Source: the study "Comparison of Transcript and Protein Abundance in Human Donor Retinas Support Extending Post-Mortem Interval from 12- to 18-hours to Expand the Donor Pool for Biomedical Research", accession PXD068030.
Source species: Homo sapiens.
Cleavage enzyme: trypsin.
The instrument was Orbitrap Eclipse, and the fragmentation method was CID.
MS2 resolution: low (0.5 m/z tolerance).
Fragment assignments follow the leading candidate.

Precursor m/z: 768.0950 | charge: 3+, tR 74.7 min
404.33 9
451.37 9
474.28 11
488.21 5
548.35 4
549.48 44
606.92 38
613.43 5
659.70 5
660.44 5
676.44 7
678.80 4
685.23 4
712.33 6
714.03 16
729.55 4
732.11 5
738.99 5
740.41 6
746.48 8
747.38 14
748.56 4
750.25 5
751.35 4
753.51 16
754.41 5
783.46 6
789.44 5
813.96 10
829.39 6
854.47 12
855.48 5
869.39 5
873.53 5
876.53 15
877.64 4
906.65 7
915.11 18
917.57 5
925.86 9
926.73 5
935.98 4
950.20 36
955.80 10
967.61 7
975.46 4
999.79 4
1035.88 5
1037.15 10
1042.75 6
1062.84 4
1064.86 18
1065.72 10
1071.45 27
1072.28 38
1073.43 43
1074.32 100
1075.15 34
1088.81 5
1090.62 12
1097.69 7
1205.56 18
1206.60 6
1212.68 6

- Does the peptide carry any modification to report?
  Affirmative: a TMTpro tag on the N-terminus.

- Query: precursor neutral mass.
  The m/z less the proton mass (1.00728), all multiplied by 3, is 2301.263 Da.

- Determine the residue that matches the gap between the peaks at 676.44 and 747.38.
  It works out to 70.94, which fits alanine (A) (residue mass 71.04).

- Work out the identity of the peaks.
  549.48 = y10^2+, 606.92 = y11^2+, 950.20 = y18^2+, 1064.86 = b18^2+, 915.11 = b15^2+, 1205.56 = b9, 714.03 = y13^2+, 876.53 = b6, 747.38 = b5, 854.47 = y8-NH3, 1090.62 = b8, 474.28 = y4, 813.96 = y15^2+, 404.33 = b1, 1097.69 = y10, 967.61 = y9-NH3, 676.44 = b4, 783.46 = y7-NH3, 1212.68 = y11, 1206.60 = b9 isotope, 855.48 = y8-NH3 isotope, 748.56 = b5 isotope, 548.35 = b3, 877.64 = b6 isotope

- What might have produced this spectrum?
  - [+304.2071]-VSGQAEVDDILAAVRPTTR (confident, 99%)